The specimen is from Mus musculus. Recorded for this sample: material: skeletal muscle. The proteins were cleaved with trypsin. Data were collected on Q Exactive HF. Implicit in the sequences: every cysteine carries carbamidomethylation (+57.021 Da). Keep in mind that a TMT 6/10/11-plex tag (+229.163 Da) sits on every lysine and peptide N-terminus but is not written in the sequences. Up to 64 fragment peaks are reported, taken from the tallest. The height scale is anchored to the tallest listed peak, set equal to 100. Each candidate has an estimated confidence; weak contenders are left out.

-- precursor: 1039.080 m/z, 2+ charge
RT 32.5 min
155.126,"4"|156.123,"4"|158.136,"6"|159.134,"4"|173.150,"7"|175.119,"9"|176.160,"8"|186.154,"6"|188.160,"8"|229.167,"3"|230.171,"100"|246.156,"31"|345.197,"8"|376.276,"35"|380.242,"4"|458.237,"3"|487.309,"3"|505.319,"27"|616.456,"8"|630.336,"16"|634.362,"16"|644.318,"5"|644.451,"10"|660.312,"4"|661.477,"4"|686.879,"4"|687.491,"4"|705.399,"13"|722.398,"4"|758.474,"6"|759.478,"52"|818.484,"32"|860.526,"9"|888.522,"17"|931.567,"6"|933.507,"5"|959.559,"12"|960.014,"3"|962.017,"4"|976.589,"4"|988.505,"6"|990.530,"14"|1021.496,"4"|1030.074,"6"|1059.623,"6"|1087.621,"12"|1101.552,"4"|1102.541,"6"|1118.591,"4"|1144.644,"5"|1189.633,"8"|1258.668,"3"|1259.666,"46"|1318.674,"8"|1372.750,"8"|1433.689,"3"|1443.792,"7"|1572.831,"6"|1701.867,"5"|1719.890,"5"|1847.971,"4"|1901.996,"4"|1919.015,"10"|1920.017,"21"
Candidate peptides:
  GKDEAQGDLAEEK - very strong, 99%
PTMs: only the fixed ones
Chemical formula: C80[13C]12H152N19[15N]3O31
Bonds covered: 11 of 12
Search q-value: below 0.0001
Protein match: Smoothelin-like protein 1 (Smtnl1, Q99LM3)
Protein's organism: Mus musculus
Observed mass: 2076.145 Da
Explained peaks:
155.126,"4" = none|156.123,"4" = none|158.136,"6" = none|159.134,"4" = none|173.150,"7" = none|175.119,"9" = none|176.160,"8" = none|186.154,"6" = none|188.160,"8" = none|229.167,"3" = none|230.171,"100" = cleaved tag|246.156,"31" = none|345.197,"8" = none|376.276,"35" = y1|380.242,"4" = none|458.237,"3" = none|487.309,"3" = y2-H2O|505.319,"27" = y2|616.456,"8" = a2|630.336,"16" = b8 2+|634.362,"16" = y3|644.318,"5" = none|644.451,"10" = b2|660.312,"4" = none|661.477,"4" = none|686.879,"4" = b9 2+|687.491,"4" = none|705.399,"13" = y4|722.398,"4" = b10 2+|758.474,"6" = none|759.478,"52" = b3|818.484,"32" = y5|860.526,"9" = a4|888.522,"17" = b4|931.567,"6" = a5|933.507,"5" = y6|959.559,"12" = b5|960.014,"3" = none|962.017,"4" = none|976.589,"4" = none|988.505,"6" = none|990.530,"14" = y7|1021.496,"4" = none|1030.074,"6" = parent-H2O 2+|1059.623,"6" = a6|1087.621,"12" = b6|1101.552,"4" = none|1102.541,"6" = none|1118.591,"4" = y8|1144.644,"5" = b7|1189.633,"8" = y9|1258.668,"3" = none|1259.666,"46" = b8|1318.674,"8" = y10|1372.750,"8" = b9|1433.689,"3" = y11|1443.792,"7" = b10|1572.831,"6" = b11|1701.867,"5" = b12|1719.890,"5" = none|1847.971,"4" = none|1901.996,"4" = none|1919.015,"10" = none|1920.017,"21" = none